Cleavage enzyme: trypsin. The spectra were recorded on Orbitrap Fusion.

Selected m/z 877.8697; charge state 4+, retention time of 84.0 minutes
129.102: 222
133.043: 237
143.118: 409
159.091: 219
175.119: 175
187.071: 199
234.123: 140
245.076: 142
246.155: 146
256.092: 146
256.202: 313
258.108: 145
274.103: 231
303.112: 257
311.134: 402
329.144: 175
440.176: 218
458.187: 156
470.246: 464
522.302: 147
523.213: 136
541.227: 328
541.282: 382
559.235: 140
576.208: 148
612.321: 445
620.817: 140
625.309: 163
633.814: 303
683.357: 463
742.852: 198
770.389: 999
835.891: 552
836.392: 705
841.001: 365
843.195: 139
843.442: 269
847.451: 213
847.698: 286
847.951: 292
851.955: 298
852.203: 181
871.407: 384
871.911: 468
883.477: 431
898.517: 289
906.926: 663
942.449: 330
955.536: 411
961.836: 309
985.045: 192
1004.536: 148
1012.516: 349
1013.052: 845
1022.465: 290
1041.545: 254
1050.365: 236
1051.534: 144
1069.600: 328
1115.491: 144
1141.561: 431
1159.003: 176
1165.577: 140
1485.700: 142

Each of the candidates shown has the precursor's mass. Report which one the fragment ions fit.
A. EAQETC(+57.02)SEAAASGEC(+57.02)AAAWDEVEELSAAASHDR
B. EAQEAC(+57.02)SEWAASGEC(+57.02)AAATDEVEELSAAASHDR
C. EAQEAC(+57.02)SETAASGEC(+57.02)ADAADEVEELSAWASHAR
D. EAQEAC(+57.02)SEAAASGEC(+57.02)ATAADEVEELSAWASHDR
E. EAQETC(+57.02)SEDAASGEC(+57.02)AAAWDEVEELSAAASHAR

E
Counting the matched b and y ions gives 4 for A, 3 for B, 9 for C, 3 for D and 23 for E.

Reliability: 99%
Fragment matches: C(cam) immonium 133.043, W immonium 159.091, y(1) 175.119, int. DA 187.071, int. ED 245.076, y(2) 246.155, int. SGE-H2O 256.092, int. QE 258.108, int. SGE 274.103, int. C(+57.02)AA 303.112, b(3)-H2O 311.134, b(3) 329.144, b(4)-H2O 440.176, b(4) 458.187, y(4) 470.246, b(5)-H2O 541.227, y(5) 541.282, b(5) 559.235, y(6) 612.321, y(12)++ 620.817, y(7) 683.357, y(14)++ 742.852, y(8) 770.389, y(15)++ 835.891, y(15)++ iso1 836.392, y(16)++ 871.407, y(16)++ iso1 871.911, y(9) 883.477, y(17)++ 906.926, y(18)++ 942.449, y(10) 1012.516, y(19)++ 1022.465, b(9) 1050.365, y(21)++ 1115.491, y(11) 1141.561, y(22)++ 1159.003